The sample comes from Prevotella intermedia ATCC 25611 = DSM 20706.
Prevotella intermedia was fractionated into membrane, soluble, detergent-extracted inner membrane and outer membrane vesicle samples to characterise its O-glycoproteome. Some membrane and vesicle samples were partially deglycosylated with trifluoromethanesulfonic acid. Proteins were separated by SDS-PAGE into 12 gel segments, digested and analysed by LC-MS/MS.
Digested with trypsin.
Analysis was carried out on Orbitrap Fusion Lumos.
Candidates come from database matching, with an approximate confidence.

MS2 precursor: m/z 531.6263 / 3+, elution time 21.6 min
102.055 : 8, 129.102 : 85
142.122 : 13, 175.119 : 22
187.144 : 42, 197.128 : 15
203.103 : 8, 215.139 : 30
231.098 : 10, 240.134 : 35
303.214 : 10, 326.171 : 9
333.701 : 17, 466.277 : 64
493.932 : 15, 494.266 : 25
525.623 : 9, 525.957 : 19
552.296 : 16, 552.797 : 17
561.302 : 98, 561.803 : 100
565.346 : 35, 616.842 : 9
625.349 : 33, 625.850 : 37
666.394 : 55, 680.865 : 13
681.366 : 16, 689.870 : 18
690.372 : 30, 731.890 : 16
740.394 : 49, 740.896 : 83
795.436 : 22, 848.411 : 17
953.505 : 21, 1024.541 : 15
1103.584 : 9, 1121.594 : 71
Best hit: ITEKPAGTETVYKR (0.99)
Precursor mass error: +0.1 ppm | Explained intensity: 81% | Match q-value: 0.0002 | Measured neutral mass: 1591.857 Da | Specificity: one end was not made by the enzyme
Fragment annotation: y1 175.12 | y2 303.21 | y3 466.28 | y4 565.35 | y5 666.39 | y5++ 333.70 | y6 795.44 | y8 953.51 | y9 1024.54 | y10 1121.59 | y10++ 561.30 | y11++ 625.35 | y12++ 689.87 | y13++ 740.39 | y13+++ 493.93 | b2 215.14 | y10-H2O 1103.58 | y12-H2O++ 680.87 | b2-H2O 197.13 | b3-H2O 326.17 | a2 187.14 | prec-H2O+++ 525.62 | TE-CO internal 203.10 | TE internal 231.10 | Imm-E 102.06 | y13+++ isotope 494.27 | y10++ isotope 561.80 | y11++ isotope 625.85 | y12-H2O++ isotope 681.37 | y12++ isotope 690.37 | y13++ isotope 740.90